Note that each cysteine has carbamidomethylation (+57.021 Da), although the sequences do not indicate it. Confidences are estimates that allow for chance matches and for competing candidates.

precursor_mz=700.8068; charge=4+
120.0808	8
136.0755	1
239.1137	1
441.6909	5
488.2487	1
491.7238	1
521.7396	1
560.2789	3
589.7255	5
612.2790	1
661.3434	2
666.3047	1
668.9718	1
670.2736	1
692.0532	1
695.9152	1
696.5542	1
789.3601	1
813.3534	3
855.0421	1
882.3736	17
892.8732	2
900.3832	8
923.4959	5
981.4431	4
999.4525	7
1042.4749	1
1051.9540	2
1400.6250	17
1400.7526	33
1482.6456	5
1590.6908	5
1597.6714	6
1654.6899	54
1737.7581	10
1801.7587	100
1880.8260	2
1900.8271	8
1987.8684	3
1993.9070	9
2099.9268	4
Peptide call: HTPEFSGGSVFGDNYYHEDGGM[Oxidation]KPR (strong)
Calculated monoisotopic mass: 2799.1983 Da
Matched intensity: 74%
Bonds covered: 10 of 24
Protein match: Coiled-coil domain-containing protein 50 (Ccdc50, Q810U5)
Species: Mus musculus
Order taken from the database: H1-T2, P3-F5, S6-G8, N14-Y16, H17-D19, G20-R25
Peak identities:
661.3434: y6
1042.4749: y9 +HED
521.7396: y9 2+
1482.6456: y12 +NYY
1597.6714: y13 +D
1654.6899: y14 +G
1801.7587: y15 +F
1900.8271: y16 +V
1987.8684: y17 +S
239.1137: b2 +HT
612.2790: b5 +PEF
813.3534: b8 +SGG
900.3832: b9 +S
999.4525: b10 +V
1590.6908: y14-CH4SO
1737.7581: y15-CH4SO
892.8732: y15-NH3 2+
882.3736: b9-H2O
441.6909: b9-H2O 2+
981.4431: b10-H2O
696.5542: precursor-NH3 4+
120.0808: immonium F
136.0755: immonium Y

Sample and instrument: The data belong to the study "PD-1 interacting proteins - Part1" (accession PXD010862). Sample source (organism): Mus musculus. Digestion enzyme: trypsin. The instrument used was Orbitrap Fusion Lumos. Note that fragments of known charge are reported as if singly charged.